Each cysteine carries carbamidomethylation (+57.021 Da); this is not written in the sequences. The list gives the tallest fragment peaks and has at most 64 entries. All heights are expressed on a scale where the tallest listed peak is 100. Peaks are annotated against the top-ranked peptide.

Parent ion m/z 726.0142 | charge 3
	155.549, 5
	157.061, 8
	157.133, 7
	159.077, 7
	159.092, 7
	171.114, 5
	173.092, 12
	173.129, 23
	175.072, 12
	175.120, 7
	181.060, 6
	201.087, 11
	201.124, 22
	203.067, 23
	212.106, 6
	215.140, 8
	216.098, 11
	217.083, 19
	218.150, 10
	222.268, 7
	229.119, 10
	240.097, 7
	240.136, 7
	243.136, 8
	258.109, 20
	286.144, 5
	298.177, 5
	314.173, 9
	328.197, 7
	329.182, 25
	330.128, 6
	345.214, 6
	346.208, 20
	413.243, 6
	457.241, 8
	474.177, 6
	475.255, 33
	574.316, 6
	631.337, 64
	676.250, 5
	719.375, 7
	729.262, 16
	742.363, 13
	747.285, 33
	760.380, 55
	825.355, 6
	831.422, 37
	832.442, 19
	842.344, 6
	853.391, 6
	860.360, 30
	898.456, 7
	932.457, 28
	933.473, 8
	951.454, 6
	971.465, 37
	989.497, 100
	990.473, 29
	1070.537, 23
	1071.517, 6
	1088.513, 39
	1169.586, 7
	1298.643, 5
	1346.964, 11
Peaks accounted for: 159.08 (GT internal), 173.09 (TA internal), 175.07 (a2), 201.09 (EA internal), 201.12 (y2-NH3), 203.07 (b2), 215.14 (IE-CO internal), 216.10 (SQ internal), 218.15 (y2), 229.12 (EV internal), 240.10 (QE-H2O internal), 243.14 (IE internal), 258.11 (QE internal), 314.17 (EAI internal), 328.20 (y3-H2O), 329.18 (y3-NH3), 330.13 (EEA internal), 346.21 (y3), 413.24 (AIEV internal), 457.24 (y4-H2O), 475.26 (y4), 574.32 (y5), 631.34 (y6), 676.25 (b6), 729.26 (b7-H2O), 742.36 (y7-H2O), 747.29 (b7), 760.38 (y7), 831.42 (y8), 842.34 (b8-H2O), 860.36 (b8), 932.46 (y9), 971.47 (y10-H2O), 989.50 (y10), 1070.54 (y11-H2O), 1071.52 (y11-NH3), 1088.51 (precursor++), 1298.64 (y13-H2O)
Best match: SDSQEEAIEVVGTAEGVEQAK (prob. 0.99)
Elemental formula: C89H146N24O39; Calculated monoisotopic mass: 2175.0179 Da; Share of listed intensity explained: 77%; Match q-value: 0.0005

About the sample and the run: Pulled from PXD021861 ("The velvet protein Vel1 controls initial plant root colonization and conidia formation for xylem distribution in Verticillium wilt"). The material is from Verticillium dahliae JR2. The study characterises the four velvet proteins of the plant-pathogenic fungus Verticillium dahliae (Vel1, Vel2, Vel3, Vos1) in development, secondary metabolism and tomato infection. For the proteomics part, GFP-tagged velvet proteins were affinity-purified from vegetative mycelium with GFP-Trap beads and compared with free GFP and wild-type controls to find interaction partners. Sample details: strain: JR2; material: mycelium; medium: potato dextrose medium; time: 72 h growth; extract: GFP-Trap affinity pull-down. Proteolysis was carried out with trypsin. Spectra were acquired on Q Exactive HF. These are deconvoluted peaks, so an ion of higher charge, the precursor included, can appear at its 1+ m/z.